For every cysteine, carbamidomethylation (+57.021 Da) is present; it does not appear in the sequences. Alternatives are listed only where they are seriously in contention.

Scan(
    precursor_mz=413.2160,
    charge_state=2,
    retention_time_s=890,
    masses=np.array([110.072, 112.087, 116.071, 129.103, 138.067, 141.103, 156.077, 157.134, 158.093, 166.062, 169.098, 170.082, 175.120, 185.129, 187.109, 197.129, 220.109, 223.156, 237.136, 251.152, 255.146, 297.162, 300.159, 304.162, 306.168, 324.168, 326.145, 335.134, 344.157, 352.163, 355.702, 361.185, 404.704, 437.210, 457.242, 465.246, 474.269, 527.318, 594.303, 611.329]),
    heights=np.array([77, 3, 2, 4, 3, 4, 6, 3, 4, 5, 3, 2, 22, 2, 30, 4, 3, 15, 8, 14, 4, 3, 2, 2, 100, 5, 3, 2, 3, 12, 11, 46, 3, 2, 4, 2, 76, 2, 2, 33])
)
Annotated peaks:
imm(H) 110.072
imm(R-NH3) 112.087
y1-NH3 158.093
y1 175.120
a2 187.109
int. HL-CO 223.156
int. VH 237.136
int. HL 251.152
y5-H2O++ 297.162
int. LGE 300.159
y2 304.162
y5++ 306.168
a3 324.168
y3-NH3 344.157
b3 352.163
y6++ 355.702
y3 361.185
prec-NH3++ 404.704
y4-NH3 457.242
b4 465.246
y4 474.269
y5-NH3 594.303
y5 611.329
Rank 1: DVHLGER
Reliability: very strong
Competing matches: -
Mods: none
Mass error: +4.1 ppm
Share of listed intensity explained: 90%
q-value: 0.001
Protein: Triacylglycerol hydrolase DDHD2 (DDHD2, O94830)
Residues: 90-96
Protein's organism: Homo sapiens
Observed mass: 824.417 Da
Specificity: one end was not made by the enzyme
Order taken from the database: none

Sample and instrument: Derived from Homo sapiens. Sample conditions: strain: 293T; material: cell lysate; genotype: FLAG-DDHD2 overexpression; treatment: oleic acid; extract: anti-FLAG immunoprecipitation. Proteins were proteolysed with trypsin. Fragmentation by HCD; spectra measured on Orbitrap Fusion Lumos.